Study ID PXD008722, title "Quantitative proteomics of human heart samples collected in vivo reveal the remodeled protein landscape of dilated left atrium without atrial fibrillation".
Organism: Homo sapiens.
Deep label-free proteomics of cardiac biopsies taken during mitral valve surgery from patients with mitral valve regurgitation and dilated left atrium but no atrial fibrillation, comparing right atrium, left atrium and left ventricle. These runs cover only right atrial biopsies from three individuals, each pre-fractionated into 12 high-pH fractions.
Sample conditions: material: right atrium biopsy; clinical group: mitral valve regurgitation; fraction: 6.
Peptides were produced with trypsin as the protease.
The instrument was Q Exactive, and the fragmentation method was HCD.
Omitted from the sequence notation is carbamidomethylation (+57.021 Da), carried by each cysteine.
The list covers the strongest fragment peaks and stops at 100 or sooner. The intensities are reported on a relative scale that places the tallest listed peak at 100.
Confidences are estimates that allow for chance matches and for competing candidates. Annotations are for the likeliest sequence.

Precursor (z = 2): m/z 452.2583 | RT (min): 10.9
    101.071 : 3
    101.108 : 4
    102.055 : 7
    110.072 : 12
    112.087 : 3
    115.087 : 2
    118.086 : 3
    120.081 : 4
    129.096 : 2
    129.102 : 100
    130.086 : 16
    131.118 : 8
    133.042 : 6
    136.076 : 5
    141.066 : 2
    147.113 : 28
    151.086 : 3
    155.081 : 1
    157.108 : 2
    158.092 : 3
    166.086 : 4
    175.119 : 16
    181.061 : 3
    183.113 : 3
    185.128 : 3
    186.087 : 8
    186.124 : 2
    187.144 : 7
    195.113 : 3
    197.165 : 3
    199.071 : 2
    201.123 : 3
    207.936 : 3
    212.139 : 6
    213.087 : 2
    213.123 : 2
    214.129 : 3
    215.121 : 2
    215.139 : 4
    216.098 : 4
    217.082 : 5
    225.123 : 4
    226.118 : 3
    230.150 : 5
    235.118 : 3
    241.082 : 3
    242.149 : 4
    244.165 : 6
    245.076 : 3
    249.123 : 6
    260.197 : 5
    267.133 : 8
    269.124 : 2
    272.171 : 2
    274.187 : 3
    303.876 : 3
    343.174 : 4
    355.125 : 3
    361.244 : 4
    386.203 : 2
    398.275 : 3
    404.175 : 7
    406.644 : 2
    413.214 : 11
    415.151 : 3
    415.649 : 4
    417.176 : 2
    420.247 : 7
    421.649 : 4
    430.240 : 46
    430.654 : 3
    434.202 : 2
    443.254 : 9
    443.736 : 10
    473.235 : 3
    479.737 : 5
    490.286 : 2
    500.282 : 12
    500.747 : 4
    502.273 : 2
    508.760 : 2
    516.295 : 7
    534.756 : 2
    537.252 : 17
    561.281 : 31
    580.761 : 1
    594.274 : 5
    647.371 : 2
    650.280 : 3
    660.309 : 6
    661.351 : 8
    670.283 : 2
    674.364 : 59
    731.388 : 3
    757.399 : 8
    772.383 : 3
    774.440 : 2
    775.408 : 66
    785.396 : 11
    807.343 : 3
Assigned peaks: {"a1": 101.108, "imm. R-NH3": 112.087, "y1-H2O": 157.108, "y1-NH3": 158.092, "y1": 175.119, "b2-H2O": 212.139, "b2-NH3": 213.123, "b2": 230.150, "y4-NH3": 413.214, "y4": 430.240, "precursor-H2O(2+)": 443.254, "y5": 561.281, "y6": 674.364, "y7-H2O": 757.399, "y7": 775.408}
Proposed sequence: KTIMPGTR
Confidence: 0.99
Also possible: none
Formula: C38H70N12O11S | Monoisotopic mass: 902.5008 Da | Error: +1.4 ppm | Intensity explained: 36% | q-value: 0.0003 | Protein match: Four and a half LIM domains protein 2 (FHL2, Q14192) | Protein positions: 106-113 | Species: Homo sapiens